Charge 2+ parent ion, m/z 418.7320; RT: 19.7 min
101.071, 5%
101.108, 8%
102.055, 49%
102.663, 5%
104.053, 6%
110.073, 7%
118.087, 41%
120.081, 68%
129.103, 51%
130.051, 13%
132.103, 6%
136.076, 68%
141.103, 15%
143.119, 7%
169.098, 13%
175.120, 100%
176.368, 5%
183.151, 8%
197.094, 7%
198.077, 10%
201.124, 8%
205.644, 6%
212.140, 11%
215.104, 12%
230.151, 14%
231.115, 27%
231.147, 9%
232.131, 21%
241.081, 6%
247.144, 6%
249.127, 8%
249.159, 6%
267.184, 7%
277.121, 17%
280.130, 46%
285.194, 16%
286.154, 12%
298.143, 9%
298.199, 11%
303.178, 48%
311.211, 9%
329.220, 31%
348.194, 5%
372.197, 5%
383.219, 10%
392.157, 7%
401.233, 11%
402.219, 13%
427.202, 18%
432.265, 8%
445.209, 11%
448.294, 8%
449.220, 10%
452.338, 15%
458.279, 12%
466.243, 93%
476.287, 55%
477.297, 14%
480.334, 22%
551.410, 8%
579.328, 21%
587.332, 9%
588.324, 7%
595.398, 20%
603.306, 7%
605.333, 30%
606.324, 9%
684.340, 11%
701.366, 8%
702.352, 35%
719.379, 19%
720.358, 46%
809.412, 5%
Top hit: KTVFENV
Conf.: 0.95
Mods: none; Formula: C38H61N9O12; Calculated monoisotopic mass: 835.4440 Da; Mass error: +6.5 ppm; Share of listed intensity explained: 32%; Bond coverage: 5 of 6; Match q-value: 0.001; Protein: Cell division ATP-binding protein FtsE (ftsE, A0A6N7IVB4); Location: 94-100
Peaks accounted for: 101.108 (a1), 102.055 (imm. E), 118.087 (y1), 120.081 (imm. F), 212.140 (b2-18), 215.104 (y2-17), 230.151 (b2), 232.131 (y2), 311.211 (b3-18), 329.220 (b3), 348.194 (internal TVF), 448.294 (a4), 458.279 (b4-18), 476.287 (b4), 605.333 (b5), 701.366 (b6-18), 702.352 (b6-17), 719.379 (b6)

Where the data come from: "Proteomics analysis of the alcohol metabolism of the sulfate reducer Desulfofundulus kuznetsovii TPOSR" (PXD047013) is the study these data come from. The sample comes from Desulfofundulus sp. TPOSR. Proteolysis was carried out with trypsin. The spectra come from Orbitrap Exploris 480, and fragmentation was by HCD.